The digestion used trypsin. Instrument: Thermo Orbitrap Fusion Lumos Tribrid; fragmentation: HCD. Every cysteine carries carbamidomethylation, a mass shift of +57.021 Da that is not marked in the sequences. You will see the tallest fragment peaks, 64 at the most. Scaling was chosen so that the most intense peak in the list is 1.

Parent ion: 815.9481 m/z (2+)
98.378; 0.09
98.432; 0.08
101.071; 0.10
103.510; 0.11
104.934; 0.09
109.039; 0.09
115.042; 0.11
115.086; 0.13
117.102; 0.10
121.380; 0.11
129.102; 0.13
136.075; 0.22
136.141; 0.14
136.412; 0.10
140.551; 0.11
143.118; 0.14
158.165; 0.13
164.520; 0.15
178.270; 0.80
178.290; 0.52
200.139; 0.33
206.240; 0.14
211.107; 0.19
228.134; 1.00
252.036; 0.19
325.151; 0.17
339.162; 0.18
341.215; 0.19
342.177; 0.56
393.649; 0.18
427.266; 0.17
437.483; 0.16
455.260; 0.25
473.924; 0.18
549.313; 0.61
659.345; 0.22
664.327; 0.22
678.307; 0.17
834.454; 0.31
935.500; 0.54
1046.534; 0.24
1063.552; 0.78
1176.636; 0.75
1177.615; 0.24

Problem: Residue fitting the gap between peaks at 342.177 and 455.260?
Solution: Here the gap is 113.083, a match for leucine or isoleucine (L/I) with its residue mass of 113.084.

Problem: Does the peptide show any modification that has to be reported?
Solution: No, none.

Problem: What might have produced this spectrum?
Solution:
- VQNIIQTAVDQFVR - very strong

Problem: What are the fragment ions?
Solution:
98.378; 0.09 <unassigned>
98.432; 0.08 <unassigned>
101.071; 0.10 <immonium Q>
103.510; 0.11 <unassigned>
104.934; 0.09 <unassigned>
109.039; 0.09 <unassigned>
115.042; 0.11 <unassigned>
115.086; 0.13 <unassigned>
117.102; 0.10 <unassigned>
121.380; 0.11 <unassigned>
129.102; 0.13 <unassigned>
136.075; 0.22 <unassigned>
136.141; 0.14 <unassigned>
136.412; 0.10 <unassigned>
140.551; 0.11 <unassigned>
143.118; 0.14 <unassigned>
158.165; 0.13 <unassigned>
164.520; 0.15 <unassigned>
178.270; 0.80 <unassigned>
178.290; 0.52 <unassigned>
200.139; 0.33 <a2>
206.240; 0.14 <unassigned>
211.107; 0.19 <b2-NH3>
228.134; 1.00 <b2>
252.036; 0.19 <unassigned>
325.151; 0.17 <b3-NH3>
339.162; 0.18 <unassigned>
341.215; 0.19 <unassigned>
342.177; 0.56 <b3>
393.649; 0.18 <unassigned>
427.266; 0.17 <a4>
437.483; 0.16 <unassigned>
455.260; 0.25 <b4>
473.924; 0.18 <unassigned>
549.313; 0.61 <y4>
659.345; 0.22 <unassigned>
664.327; 0.22 <unassigned>
678.307; 0.17 <unassigned>
834.454; 0.31 <y7>
935.500; 0.54 <y8>
1046.534; 0.24 <y9-NH3>
1063.552; 0.78 <y9>
1176.636; 0.75 <y10>
1177.615; 0.24 <unassigned>

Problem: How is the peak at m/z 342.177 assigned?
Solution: The peak at m/z 342.177 belongs to b3, i.e. the first 3 residues (VQN), charge 1+.

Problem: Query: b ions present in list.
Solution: b2, b3 and b4.

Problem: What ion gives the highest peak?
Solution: At m/z 228.134 the ion is b2, which denotes the first 2 residues (VQ), charge 1+.